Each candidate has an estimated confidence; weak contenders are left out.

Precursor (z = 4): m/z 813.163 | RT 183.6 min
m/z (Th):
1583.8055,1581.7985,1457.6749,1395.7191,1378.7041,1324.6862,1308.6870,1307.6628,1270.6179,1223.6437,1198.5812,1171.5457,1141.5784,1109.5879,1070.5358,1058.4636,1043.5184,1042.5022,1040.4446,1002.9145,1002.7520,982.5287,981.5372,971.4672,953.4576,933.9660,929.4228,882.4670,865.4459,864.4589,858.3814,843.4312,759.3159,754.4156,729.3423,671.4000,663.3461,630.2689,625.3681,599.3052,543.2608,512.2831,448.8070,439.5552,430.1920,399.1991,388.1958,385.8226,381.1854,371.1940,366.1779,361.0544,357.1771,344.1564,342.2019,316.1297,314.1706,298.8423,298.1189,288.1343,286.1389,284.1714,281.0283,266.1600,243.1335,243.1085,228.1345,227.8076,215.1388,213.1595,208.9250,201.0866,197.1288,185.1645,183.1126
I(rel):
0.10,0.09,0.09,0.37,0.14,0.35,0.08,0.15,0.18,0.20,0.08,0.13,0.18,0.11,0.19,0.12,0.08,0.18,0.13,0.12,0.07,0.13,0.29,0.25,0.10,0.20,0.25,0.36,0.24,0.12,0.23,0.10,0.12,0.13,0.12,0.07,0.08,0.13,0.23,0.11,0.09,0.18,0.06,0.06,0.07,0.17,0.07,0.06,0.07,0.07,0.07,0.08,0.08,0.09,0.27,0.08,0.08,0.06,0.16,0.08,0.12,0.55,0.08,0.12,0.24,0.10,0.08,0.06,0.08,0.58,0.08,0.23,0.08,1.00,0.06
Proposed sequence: VLEAADDKEVAEIGVEWATNQVQELLDHK
Estimated probability: 99%
Also possible: -
PTMs: none
Formula: C142H225N37O50
Theoretical neutral mass: 3248.6201 Da
Explained intensity: 72%
Cleavages seen: 20 of 28
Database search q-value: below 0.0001
Precursor neutral mass: 3248.623 Da
Stretches of unproven order: V1-L2, A4-D6, D7-E9, G14-E16, H28-K29
Peaks accounted for:
mz,ion
284.1714,y2+
399.1991,y3+
512.2831,y4+
625.3681,y5+
754.4156,y6+
882.4670,y7+
981.5372,y8+
1109.5879,y9+
1223.6437,y10+
1324.6862,y11+
1395.7191,y12+
1581.7985,y13+
933.9660,y16++
213.1595,b2+
342.2019,b3+
599.3052,b6+
971.4672,b9+
1070.5358,b10+
1141.5784,b11+
1270.6179,b12+
266.1600,y2-H2O+
381.1854,y3-H2O+
864.4589,y7-H2O+
865.4459,y7-NH3+
1307.6628,y11-NH3+
1378.7041,y12-NH3+
953.4576,b9-H2O+
185.1645,a2+
201.0866,internal EA
215.1388,internal LE-CO
228.1345,internal QV
243.1085,internal NQ
243.1335,internal LE
286.1389,internal GVE
288.1343,internal EW-CO
298.1189,internal EW-H2O
314.1706,internal LEA
316.1297,internal EW
344.1564,internal TNQ
357.1771,internal VQE
366.1779,internal LDH
371.1940,internal QEL
430.1920,internal ADDK

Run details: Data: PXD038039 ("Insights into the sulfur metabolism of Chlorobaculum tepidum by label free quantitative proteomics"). Organism of origin: Chlorobaculum tepidum TLS. Label-free proteomics of the green sulfur bacterium Chlorobaculum tepidum at different metabolic states: sulfur production (10 h), start (20 h) and end (40 h) of sulfur consumption after incubation. Whole cell lysates and purified extracellular sulfur globules were analysed. Conditions of this sample: material: whole cell lysate; time: 40 hours post incubation. Digestion enzyme: trypsin. Tandem mass spectra were obtained by HCD.